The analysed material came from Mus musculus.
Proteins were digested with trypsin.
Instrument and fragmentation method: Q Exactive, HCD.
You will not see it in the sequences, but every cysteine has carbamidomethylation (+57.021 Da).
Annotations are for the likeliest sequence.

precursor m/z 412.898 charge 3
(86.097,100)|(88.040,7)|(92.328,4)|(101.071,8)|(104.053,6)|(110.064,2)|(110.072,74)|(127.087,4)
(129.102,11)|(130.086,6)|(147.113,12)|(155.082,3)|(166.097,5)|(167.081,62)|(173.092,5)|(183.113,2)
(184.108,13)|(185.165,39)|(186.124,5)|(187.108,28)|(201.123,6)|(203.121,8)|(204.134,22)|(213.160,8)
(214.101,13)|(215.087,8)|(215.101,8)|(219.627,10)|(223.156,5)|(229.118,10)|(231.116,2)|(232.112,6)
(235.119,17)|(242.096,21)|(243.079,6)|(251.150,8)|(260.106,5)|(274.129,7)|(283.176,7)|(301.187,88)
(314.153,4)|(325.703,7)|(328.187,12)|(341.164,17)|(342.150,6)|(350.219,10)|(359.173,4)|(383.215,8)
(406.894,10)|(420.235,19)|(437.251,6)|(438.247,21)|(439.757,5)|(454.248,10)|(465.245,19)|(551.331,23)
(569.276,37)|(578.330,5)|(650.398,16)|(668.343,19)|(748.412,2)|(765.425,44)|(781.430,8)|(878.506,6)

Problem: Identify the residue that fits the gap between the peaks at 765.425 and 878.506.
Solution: With a residue mass of 113.084, leucine or isoleucine (L/I) matches the gap of 113.081.

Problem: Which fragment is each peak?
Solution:
147.113: y1+ +K
204.134: y2+ +G
301.187: y3+ +P
438.247: y4+ +H
219.627: y4++
551.331: y5+ +L
650.398: y6+ +V
325.703: y6++
765.425: y7+ +D
383.215: y7++
878.506: y8+ +I
439.757: y8++
260.106: b2+ +QM
359.173: b3+ +V
129.102: y1-H2O+
130.086: y1-NH3+
186.124: y2-H2O+
187.108: y2-NH3+
283.176: y3-H2O+
420.235: y4-H2O+
242.096: b2-H2O+
243.079: b2-NH3+
341.164: b3-H2O+
342.150: b3-NH3+
454.248: b4-H2O+
569.276: b5-H2O+
668.343: b6-H2O+
781.430: b7-H2O+
101.071: a1+
232.112: a2+
406.894: p-H2O+++
127.087: PG-CO internal
155.082: PG internal
185.165: VI-CO internal
201.123: ID-CO internal
203.121: MV-CO internal
213.160: VI internal
215.101: DV internal
223.156: LH-CO internal
229.118: ID internal
231.116: MV internal
235.119: HP internal
251.150: LH internal
328.187: VID internal
350.219: VLH internal
465.245: DVLH internal
86.097: imm. L/I
88.040: imm. D
104.053: imm. M
110.072: imm. H

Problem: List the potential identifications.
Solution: QMVIDVLHPGK
Probability: 99%
Other possibilities: nothing close

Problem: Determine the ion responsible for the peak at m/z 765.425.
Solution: The signal at m/z 765.425 is annotated y7+: the last 7 residues (DVLHPGK), charge 1+.